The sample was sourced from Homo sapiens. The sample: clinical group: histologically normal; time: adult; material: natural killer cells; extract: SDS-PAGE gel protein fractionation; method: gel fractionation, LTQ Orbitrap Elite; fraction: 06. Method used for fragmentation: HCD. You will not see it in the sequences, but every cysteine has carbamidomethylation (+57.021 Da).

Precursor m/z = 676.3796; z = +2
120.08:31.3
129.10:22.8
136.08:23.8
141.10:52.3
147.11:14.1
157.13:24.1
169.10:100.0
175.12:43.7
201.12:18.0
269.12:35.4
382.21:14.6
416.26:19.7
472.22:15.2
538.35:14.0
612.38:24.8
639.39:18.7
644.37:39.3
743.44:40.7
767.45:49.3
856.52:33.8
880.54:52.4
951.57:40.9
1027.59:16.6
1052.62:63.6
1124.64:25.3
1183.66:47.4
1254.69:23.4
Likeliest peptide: PAMTALQTLHLR (confidence 99%)
Precursor error: +0.3 ppm
Backbone bonds with an ion: 9 of 11
Source protein: Protein flightless-1 homolog (FLII, Q13045)
Location: 195-206
Protein's organism: Homo sapiens
Observed mass: 1350.745 Da
Stretches of unproven order: L9-L11
Peak labels:
mz,ion
175.12,y1
538.35,y4
639.39,y5
767.45,y6
880.54,y7
951.57,y8
1052.62,y9
1183.66,y10
1254.69,y11
169.10,b2
472.22,b5
141.10,a2